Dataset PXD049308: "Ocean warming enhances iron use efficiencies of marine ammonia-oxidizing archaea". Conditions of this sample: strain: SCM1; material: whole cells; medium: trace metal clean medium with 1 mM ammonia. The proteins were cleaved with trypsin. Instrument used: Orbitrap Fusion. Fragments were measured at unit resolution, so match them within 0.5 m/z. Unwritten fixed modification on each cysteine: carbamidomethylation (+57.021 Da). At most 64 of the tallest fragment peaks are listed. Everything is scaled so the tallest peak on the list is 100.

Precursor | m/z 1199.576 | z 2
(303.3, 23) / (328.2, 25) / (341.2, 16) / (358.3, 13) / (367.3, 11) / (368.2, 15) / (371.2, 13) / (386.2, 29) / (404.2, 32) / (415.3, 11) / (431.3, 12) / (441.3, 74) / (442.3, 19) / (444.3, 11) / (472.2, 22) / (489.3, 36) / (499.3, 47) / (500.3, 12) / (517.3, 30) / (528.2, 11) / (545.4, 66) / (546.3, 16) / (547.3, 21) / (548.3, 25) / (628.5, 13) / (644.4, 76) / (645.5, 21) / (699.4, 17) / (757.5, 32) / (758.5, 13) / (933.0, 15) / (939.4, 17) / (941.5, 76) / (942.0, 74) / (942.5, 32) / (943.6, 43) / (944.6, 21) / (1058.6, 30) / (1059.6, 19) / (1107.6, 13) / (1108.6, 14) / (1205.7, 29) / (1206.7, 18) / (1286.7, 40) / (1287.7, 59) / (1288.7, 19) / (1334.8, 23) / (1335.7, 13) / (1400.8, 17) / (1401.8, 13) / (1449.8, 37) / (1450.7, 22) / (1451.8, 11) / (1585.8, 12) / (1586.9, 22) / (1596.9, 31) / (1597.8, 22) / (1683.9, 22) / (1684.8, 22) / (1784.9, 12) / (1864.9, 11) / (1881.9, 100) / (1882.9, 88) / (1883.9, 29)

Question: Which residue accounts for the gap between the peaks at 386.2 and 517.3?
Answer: The observed gap, 131.1, agrees with the residue mass of methionine (M), 131.0.

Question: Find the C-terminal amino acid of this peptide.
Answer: K, that is, lysine.

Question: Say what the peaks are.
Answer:
| m/z | ion |
|---|---|
| 303.3 | y(3) |
| 431.3 | y(4) |
| 545.4 | y(5) |
| 644.4 | y(6) |
| 757.5 | y(7) |
| 943.6 | y(8) |
| 1058.6 | y(9) |
| 1205.7 | y(10) |
| 1334.8 | y(11) |
| 1449.8 | y(12) |
| 1596.9 | y(13) |
| 1683.9 | y(14) |
| 1784.9 | y(15) |
| 1881.9 | y(16) |
| 941.5 | y(16)++ |
| 1107.6 | y(20)++ |
| 386.2 | b(5) |
| 517.3 | b(6) |
| 528.2 | y(5)-NH3 |
| 1864.9 | y(16)-NH3 |
| 368.2 | b(5)-H2O |
| 499.3 | b(6)-H2O |
| 358.3 | a(5) |
| 489.3 | a(6) |
| 500.3 | b(6)-H2O isotope |
| 546.3 | y(5) isotope |
| 645.5 | y(6) isotope |
| 758.5 | y(7) isotope |
| 944.6 | y(8) isotope |
| 1059.6 | y(9) isotope |
| 1206.7 | y(10) isotope |
| 1335.7 | y(11) isotope |
| 1450.7 | y(12) isotope |
| 1597.8 | y(13) isotope |
| 1684.8 | y(14) isotope |
| 1882.9 | y(16) isotope |

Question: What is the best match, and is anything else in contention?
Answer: LAGSGMPTSFDEFDWIVNQGVK
Estimated confidence: 99%

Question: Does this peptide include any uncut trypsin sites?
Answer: No.